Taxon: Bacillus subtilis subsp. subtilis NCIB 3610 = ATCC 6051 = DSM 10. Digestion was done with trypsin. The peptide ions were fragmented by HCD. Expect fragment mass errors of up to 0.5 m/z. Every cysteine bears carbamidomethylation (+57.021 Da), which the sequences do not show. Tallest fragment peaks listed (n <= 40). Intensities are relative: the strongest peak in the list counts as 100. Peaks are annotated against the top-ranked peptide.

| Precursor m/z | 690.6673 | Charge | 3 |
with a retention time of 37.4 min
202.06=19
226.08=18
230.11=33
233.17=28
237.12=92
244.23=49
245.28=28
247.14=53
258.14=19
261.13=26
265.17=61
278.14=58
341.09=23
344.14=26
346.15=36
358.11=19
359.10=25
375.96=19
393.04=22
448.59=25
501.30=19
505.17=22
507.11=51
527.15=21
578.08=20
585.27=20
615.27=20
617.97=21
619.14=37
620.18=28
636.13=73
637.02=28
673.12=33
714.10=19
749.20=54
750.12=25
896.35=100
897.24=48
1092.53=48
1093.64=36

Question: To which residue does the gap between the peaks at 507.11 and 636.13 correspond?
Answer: A gap of 129.02 fits glutamate (E), residue mass 129.04.

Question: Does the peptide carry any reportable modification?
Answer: No, nothing to report.

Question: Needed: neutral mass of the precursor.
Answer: 2068.980 Da = 3 × (m/z − 1.00728).

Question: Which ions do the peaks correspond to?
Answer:
278.14: y2
393.04: y3
507.11: y4
636.13: y5
749.20: y6
896.35: y7
448.59: y7++
1092.53: y9
265.17: b2
261.13: y2-NH3
247.14: b2-H2O
346.15: b3-H2O
237.12: a2
637.02: y5 iso1
750.12: y6 iso1
897.24: y7 iso1
1093.64: y9 iso1

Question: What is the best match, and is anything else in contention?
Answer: YTVNDKQEPVFLENDMK - 0.99

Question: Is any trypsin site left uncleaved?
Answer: n = 1; after K6.

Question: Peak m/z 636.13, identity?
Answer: m/z 636.13 = y5; the last 5 residues (ENDMK), charge 1+.

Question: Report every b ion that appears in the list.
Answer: b2.